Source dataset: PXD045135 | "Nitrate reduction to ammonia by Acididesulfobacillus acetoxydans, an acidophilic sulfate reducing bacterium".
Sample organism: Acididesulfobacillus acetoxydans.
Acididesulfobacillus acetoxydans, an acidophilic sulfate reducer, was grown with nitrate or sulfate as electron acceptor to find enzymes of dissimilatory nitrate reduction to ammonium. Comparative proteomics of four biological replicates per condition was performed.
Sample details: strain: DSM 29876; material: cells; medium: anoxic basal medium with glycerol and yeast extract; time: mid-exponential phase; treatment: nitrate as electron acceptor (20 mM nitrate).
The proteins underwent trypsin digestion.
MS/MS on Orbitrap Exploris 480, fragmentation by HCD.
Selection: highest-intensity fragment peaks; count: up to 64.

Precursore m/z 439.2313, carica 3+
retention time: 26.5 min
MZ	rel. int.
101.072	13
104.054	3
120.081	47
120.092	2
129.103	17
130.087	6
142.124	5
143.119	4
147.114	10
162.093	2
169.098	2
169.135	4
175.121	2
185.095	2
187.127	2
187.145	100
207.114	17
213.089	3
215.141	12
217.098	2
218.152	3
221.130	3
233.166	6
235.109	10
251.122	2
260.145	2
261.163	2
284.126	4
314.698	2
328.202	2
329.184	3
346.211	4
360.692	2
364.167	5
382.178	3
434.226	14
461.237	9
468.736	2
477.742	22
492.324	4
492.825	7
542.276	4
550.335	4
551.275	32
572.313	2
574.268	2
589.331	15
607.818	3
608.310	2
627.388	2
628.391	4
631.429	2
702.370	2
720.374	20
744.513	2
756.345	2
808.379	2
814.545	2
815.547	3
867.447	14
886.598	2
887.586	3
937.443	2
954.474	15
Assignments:
ion	m/z
y1+	147.114
y2+	218.152
y3+	346.211
y4+	461.237
y5+	589.331
y6+	720.374
y6++	360.692
y7+	867.447
y7++	434.226
y8+	954.474
y8++	477.742
y9++	551.275
y10++	607.818
b2+	215.141
y1-H2O+	129.103
y1-NH3+	130.087
y3-H2O+	328.202
y3-NH3+	329.184
y5-NH3+	572.313
y6-H2O+	702.370
y8-NH3+	937.443
y8-H2O++	468.736
y9-H2O++	542.276
a2+	187.145
int. FS-CO	207.114
int. FS-H2O	217.098
int. LF-CO	233.166
int. FS	235.109
int. MK	260.145
int. LF	261.163
int. FSF-H2O	364.167
int. FSF	382.178
imm(Q)	101.072
imm(M)	104.054
imm(F)	120.081
Sequence: TLFSFMKDQAK
Estimated probability: 0.99
Alternative assignments: none found
Mods: none; Formula: C60H94N14O17S; Calculated monoisotopic mass: 1314.6642 Da; Mass error: +6.0 ppm; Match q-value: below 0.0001; Measured neutral mass: 1314.672 Da; Residues the ladder does not order: none